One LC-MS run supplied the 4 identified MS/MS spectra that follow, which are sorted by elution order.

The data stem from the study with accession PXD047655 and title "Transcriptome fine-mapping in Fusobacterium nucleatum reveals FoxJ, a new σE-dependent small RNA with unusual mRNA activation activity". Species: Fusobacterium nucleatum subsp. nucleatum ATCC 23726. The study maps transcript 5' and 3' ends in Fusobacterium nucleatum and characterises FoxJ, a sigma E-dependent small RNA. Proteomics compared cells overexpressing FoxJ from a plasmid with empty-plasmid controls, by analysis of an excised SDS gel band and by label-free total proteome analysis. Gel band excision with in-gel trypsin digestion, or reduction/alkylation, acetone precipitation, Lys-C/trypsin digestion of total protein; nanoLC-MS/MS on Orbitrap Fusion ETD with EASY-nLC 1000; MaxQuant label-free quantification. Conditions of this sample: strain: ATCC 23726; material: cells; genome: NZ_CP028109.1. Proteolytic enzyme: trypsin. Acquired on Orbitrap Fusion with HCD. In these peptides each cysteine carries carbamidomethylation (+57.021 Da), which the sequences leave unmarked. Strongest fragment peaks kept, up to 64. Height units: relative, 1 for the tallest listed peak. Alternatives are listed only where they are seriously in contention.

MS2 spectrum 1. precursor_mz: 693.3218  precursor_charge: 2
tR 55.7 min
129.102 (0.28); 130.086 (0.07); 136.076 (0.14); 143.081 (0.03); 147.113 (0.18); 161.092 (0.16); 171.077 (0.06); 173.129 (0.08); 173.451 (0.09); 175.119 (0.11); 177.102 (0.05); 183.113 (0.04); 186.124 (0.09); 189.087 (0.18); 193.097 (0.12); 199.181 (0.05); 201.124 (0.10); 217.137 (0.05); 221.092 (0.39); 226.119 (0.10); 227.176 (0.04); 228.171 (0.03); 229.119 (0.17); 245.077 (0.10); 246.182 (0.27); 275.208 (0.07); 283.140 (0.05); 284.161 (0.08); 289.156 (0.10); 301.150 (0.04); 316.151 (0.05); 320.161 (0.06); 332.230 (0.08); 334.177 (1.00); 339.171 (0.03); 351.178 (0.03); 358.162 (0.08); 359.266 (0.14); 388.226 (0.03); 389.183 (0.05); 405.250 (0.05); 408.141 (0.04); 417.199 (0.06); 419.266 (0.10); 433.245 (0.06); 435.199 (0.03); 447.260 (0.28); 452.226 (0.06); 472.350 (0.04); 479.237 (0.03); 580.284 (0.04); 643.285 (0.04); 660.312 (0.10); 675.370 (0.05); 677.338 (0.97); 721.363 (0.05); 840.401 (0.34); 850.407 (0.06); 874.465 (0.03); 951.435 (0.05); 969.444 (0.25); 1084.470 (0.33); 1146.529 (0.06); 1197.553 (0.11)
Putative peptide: TSLDEYPQYNR, firm, 99%
Theoretical neutral mass: 1384.6259 Da
Matched intensity: 41%
Bonds covered: 8 of 10
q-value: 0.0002
Source protein: DNA gyrase subunit A (gyrA, D5RE79)
Species: Fusobacterium nucleatum
Peak assignments:
129.102 (0.28) "?"; 130.086 (0.07) "?"; 136.076 (0.14) "immonium Y"; 143.081 (0.03) "?"; 147.113 (0.18) "?"; 161.092 (0.16) "a2"; 171.077 (0.06) "b2-H2O"; 173.129 (0.08) "?"; 173.451 (0.09) "?"; 175.119 (0.11) "y1"; 177.102 (0.05) "?"; 183.113 (0.04) "?"; 186.124 (0.09) "?"; 189.087 (0.18) "b2"; 193.097 (0.12) "?"; 199.181 (0.05) "?"; 201.124 (0.10) "?"; 217.137 (0.05) "?"; 221.092 (0.39) "?"; 226.119 (0.10) "?"; 227.176 (0.04) "?"; 228.171 (0.03) "?"; 229.119 (0.17) "?"; 245.077 (0.10) "?"; 246.182 (0.27) "?"; 275.208 (0.07) "?"; 283.140 (0.05) "?"; 284.161 (0.08) "b3-H2O"; 289.156 (0.10) "?"; 301.150 (0.04) "?"; 316.151 (0.05) "int(SLD)"; 320.161 (0.06) "?"; 332.230 (0.08) "?"; 334.177 (1.00) "?"; 339.171 (0.03) "y5++"; 351.178 (0.03) "?"; 358.162 (0.08) "int(LDE)"; 359.266 (0.14) "?"; 388.226 (0.03) "?"; 389.183 (0.05) "int(YPQ)"; 405.250 (0.05) "?"; 408.141 (0.04) "int(DEY)"; 417.199 (0.06) "b4"; 419.266 (0.10) "?"; 433.245 (0.06) "?"; 435.199 (0.03) "y3-NH3"; 447.260 (0.28) "?"; 452.226 (0.06) "y3"; 472.350 (0.04) "?"; 479.237 (0.03) "?"; 580.284 (0.04) "y4"; 643.285 (0.04) "?"; 660.312 (0.10) "y5-NH3"; 675.370 (0.05) "?"; 677.338 (0.97) "y5"; 721.363 (0.05) "?"; 840.401 (0.34) "y6"; 850.407 (0.06) "?"; 874.465 (0.03) "?"; 951.435 (0.05) "y7-H2O"; 969.444 (0.25) "y7"; 1084.470 (0.33) "y8"; 1146.529 (0.06) "?"; 1197.553 (0.11) "y9"
Likely co-fragmented peptide: NVHQLEELNEAQVEGDKK, 3+, precursor 694.02. Ions: y1 147.113, y2 275.208, b3 351.178, y4 447.260, b4 479.237, y6 675.370, b6 721.363, b7 850.407, y8 874.465

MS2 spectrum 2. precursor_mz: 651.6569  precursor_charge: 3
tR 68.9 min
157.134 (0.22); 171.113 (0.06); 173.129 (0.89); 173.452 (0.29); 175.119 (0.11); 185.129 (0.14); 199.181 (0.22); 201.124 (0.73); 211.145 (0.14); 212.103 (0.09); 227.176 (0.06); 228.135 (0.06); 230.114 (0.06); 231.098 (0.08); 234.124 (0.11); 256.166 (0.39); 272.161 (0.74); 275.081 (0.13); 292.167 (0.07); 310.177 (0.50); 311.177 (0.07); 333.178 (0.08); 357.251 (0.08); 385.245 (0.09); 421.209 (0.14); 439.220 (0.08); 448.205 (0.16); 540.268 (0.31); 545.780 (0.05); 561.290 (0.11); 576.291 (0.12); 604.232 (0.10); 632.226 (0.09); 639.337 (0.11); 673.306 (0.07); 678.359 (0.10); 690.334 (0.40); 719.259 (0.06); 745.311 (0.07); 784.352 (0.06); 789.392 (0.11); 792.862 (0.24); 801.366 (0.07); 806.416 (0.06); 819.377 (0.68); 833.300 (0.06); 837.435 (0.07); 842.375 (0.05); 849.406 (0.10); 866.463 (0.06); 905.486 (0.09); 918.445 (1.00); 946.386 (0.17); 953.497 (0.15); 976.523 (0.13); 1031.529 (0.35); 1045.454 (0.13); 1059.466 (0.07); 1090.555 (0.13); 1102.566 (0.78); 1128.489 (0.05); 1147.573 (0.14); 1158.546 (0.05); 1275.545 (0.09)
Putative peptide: AAIIGGCYGHSNLVTEYK, firm, 99%
Theoretical neutral mass: 1951.9462 Da
Matched intensity: 22%
Bonds covered: 10 of 17
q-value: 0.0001
Source protein: Nicotinate phosphoribosyltransferase (pncB, D5RBZ8)
Species: Fusobacterium nucleatum
Peak assignments:
157.134 (0.22) "?"; 171.113 (0.06) "?"; 173.129 (0.89) "?"; 173.452 (0.29) "?"; 175.119 (0.11) "?"; 185.129 (0.14) "?"; 199.181 (0.22) "?"; 201.124 (0.73) "?"; 211.145 (0.14) "?"; 212.103 (0.09) "?"; 227.176 (0.06) "?"; 228.135 (0.06) "int(IGG)"; 230.114 (0.06) "?"; 231.098 (0.08) "?"; 234.124 (0.11) "?"; 256.166 (0.39) "b3"; 272.161 (0.74) "?"; 275.081 (0.13) "int(GGC)"; 292.167 (0.07) "y2-H2O"; 310.177 (0.50) "y2"; 311.177 (0.07) "?"; 333.178 (0.08) "?"; 357.251 (0.08) "?"; 385.245 (0.09) "?"; 421.209 (0.14) "y3-H2O"; 439.220 (0.08) "y3"; 448.205 (0.16) "?"; 540.268 (0.31) "y4"; 545.780 (0.05) "y9++"; 561.290 (0.11) "?"; 576.291 (0.12) "?"; 604.232 (0.10) "?"; 632.226 (0.09) "?"; 639.337 (0.11) "y5"; 673.306 (0.07) "?"; 678.359 (0.10) "?"; 690.334 (0.40) "?"; 719.259 (0.06) "?"; 745.311 (0.07) "?"; 784.352 (0.06) "y14-NH3++"; 789.392 (0.11) "?"; 792.862 (0.24) "y14++"; 801.366 (0.07) "?"; 806.416 (0.06) "?"; 819.377 (0.68) "?"; 833.300 (0.06) "?"; 837.435 (0.07) "?"; 842.375 (0.05) "?"; 849.406 (0.10) "y15++"; 866.463 (0.06) "y7"; 905.486 (0.09) "?"; 918.445 (1.00) "?"; 946.386 (0.17) "?"; 953.497 (0.15) "y8"; 976.523 (0.13) "?"; 1031.529 (0.35) "?"; 1045.454 (0.13) "?"; 1059.466 (0.07) "?"; 1090.555 (0.13) "y9"; 1102.566 (0.78) "?"; 1128.489 (0.05) "?"; 1147.573 (0.14) "y10"; 1158.546 (0.05) "?"; 1275.545 (0.09) "?"
Likely co-fragmented peptide: TVAIVENGSWAR, 2+, precursor 651.84. Ions: y1 175.119, b2 201.124, b3 272.161, b4 385.245, y5 576.291, y6 690.334, y7 819.377, y8 918.445, y9 1031.529, y10 1102.566

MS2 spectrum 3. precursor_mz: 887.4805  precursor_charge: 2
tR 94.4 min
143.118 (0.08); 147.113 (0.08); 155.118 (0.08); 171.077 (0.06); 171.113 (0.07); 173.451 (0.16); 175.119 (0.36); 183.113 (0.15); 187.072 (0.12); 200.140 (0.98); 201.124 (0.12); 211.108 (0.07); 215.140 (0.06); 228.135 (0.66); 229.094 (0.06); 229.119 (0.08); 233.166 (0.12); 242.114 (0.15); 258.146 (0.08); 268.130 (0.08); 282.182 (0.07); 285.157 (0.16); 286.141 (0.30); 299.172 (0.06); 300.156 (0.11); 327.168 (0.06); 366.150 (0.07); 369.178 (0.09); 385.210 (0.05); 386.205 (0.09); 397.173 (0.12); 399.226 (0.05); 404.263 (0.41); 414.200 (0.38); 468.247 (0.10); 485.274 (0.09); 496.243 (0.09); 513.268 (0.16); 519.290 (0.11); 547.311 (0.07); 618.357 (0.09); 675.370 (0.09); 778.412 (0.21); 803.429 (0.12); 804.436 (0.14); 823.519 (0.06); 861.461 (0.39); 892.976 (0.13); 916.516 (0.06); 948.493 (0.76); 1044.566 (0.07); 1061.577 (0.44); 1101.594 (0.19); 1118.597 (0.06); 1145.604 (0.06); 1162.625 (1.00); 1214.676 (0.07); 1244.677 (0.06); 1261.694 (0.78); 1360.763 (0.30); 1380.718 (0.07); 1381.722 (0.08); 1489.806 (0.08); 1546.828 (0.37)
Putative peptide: NIGEVVTLSGWVDTKR, firm, 99%
Theoretical neutral mass: 1772.9421 Da
Matched intensity: 80%
Bonds covered: 13 of 15
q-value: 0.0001
Source protein: Aspartate--tRNA ligase (aspS, Q8RGJ4)
Species: Fusobacterium nucleatum
Peak assignments:
143.118 (0.08) "int(IG-CO)"; 147.113 (0.08) "?"; 155.118 (0.08) "?"; 171.077 (0.06) "?"; 171.113 (0.07) "int(IG)"; 173.451 (0.16) "?"; 175.119 (0.36) "y1"; 183.113 (0.15) "int(VT-H2O)"; 187.072 (0.12) "int(GE)"; 200.140 (0.98) "a2"; 201.124 (0.12) "int(VT)"; 211.108 (0.07) "b2-NH3"; 215.140 (0.06) "int(TL)"; 228.135 (0.66) "b2"; 229.094 (0.06) "?"; 229.119 (0.08) "int(EV)"; 233.166 (0.12) "?"; 242.114 (0.15) "?"; 258.146 (0.08) "int(LSG)"; 268.130 (0.08) "b3-NH3"; 282.182 (0.07) "?"; 285.157 (0.16) "b3"; 286.141 (0.30) "int(GEV)"; 299.172 (0.06) "?"; 300.156 (0.11) "int(IGE)"; 327.168 (0.06) "?"; 366.150 (0.07) "?"; 369.178 (0.09) "?"; 385.210 (0.05) "int(GEVV)"; 386.205 (0.09) "a4"; 397.173 (0.12) "b4-NH3"; 399.226 (0.05) "int(IGEV)"; 404.263 (0.41) "y3"; 414.200 (0.38) "b4"; 468.247 (0.10) "?"; 485.274 (0.09) "a5"; 496.243 (0.09) "b5-NH3"; 513.268 (0.16) "b5"; 519.290 (0.11) "y4"; 547.311 (0.07) "?"; 618.357 (0.09) "y5"; 675.370 (0.09) "?"; 778.412 (0.21) "?"; 803.429 (0.12) "?"; 804.436 (0.14) "y6"; 823.519 (0.06) "?"; 861.461 (0.39) "y7"; 892.976 (0.13) "?"; 916.516 (0.06) "?"; 948.493 (0.76) "y8"; 1044.566 (0.07) "?"; 1061.577 (0.44) "y9"; 1101.594 (0.19) "?"; 1118.597 (0.06) "?"; 1145.604 (0.06) "y10-NH3"; 1162.625 (1.00) "y10"; 1214.676 (0.07) "?"; 1244.677 (0.06) "y11-NH3"; 1261.694 (0.78) "y11"; 1360.763 (0.30) "y12"; 1380.718 (0.07) "?"; 1381.722 (0.08) "?"; 1489.806 (0.08) "y13"; 1546.828 (0.37) "y14"

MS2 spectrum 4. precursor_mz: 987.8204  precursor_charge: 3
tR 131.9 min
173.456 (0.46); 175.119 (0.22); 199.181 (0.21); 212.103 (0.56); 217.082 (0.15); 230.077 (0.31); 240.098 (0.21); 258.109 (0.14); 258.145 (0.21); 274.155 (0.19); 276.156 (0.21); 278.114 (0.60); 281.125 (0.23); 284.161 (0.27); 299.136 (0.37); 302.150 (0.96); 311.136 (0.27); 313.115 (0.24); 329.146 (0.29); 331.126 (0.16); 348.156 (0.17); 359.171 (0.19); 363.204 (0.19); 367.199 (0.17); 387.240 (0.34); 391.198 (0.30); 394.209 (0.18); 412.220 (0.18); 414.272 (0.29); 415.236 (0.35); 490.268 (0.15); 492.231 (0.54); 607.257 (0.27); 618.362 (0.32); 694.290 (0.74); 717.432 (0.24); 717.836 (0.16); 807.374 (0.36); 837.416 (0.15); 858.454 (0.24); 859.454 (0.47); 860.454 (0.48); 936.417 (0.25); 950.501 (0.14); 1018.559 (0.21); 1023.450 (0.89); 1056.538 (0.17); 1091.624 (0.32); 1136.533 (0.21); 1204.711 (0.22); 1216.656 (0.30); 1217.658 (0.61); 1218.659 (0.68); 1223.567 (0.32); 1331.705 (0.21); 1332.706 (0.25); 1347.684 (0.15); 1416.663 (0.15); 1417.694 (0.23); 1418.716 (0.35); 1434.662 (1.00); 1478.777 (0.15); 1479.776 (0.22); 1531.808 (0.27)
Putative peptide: GGYLVEAFLYPGFLPNSLSEISDSEEK, firm, 99%
Theoretical neutral mass: 2960.4331 Da
Matched intensity: 45%
Bonds covered: 15 of 26
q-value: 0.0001
Source protein: 4-hydroxy-3-methylbut-2-enyl diphosphate reductase (ispH, Q8RI52)
Species: Fusobacterium nucleatum
Peak assignments:
173.456 (0.46) "?"; 175.119 (0.22) "?"; 199.181 (0.21) "?"; 212.103 (0.56) "?"; 217.082 (0.15) "?"; 230.077 (0.31) "?"; 240.098 (0.21) "?"; 258.109 (0.14) "?"; 258.145 (0.21) "y2-H2O"; 274.155 (0.19) "?"; 276.156 (0.21) "y2"; 278.114 (0.60) "b3"; 281.125 (0.23) "int(PNS-H2O)"; 284.161 (0.27) "?"; 299.136 (0.37) "int(PNS)"; 302.150 (0.96) "int(PGF)"; 311.136 (0.27) "?"; 313.115 (0.24) "?"; 329.146 (0.29) "?"; 331.126 (0.16) "?"; 348.156 (0.17) "int(EAF)"; 359.171 (0.19) "?"; 363.204 (0.19) "a4"; 367.199 (0.17) "?"; 387.240 (0.34) "?"; 391.198 (0.30) "b4"; 394.209 (0.18) "?"; 412.220 (0.18) "int(LPNS)"; 414.272 (0.29) "?"; 415.236 (0.35) "int(PGFL)"; 490.268 (0.15) "b5"; 492.231 (0.54) "y4"; 607.257 (0.27) "y5"; 618.362 (0.32) "?"; 694.290 (0.74) "y6"; 717.432 (0.24) "?"; 717.836 (0.16) "y13++"; 807.374 (0.36) "y7"; 837.416 (0.15) "b8"; 858.454 (0.24) "?"; 859.454 (0.47) "?"; 860.454 (0.48) "?"; 936.417 (0.25) "y8"; 950.501 (0.14) "b9"; 1018.559 (0.21) "?"; 1023.450 (0.89) "y9"; 1056.538 (0.17) "?"; 1091.624 (0.32) "?"; 1136.533 (0.21) "y10"; 1204.711 (0.22) "?"; 1216.656 (0.30) "?"; 1217.658 (0.61) "?"; 1218.659 (0.68) "?"; 1223.567 (0.32) "y11"; 1331.705 (0.21) "?"; 1332.706 (0.25) "?"; 1347.684 (0.15) "?"; 1416.663 (0.15) "y13-H2O"; 1417.694 (0.23) "?"; 1418.716 (0.35) "?"; 1434.662 (1.00) "y13"; 1478.777 (0.15) "?"; 1479.776 (0.22) "?"; 1531.808 (0.27) "?"
Likely co-fragmented peptide: LIDNNSIIFNIVGFGPLK, 2+, precursor 987.56. Ions: y4 414.272, y6 618.362, y7 717.432, y10 1091.624, y11 1204.711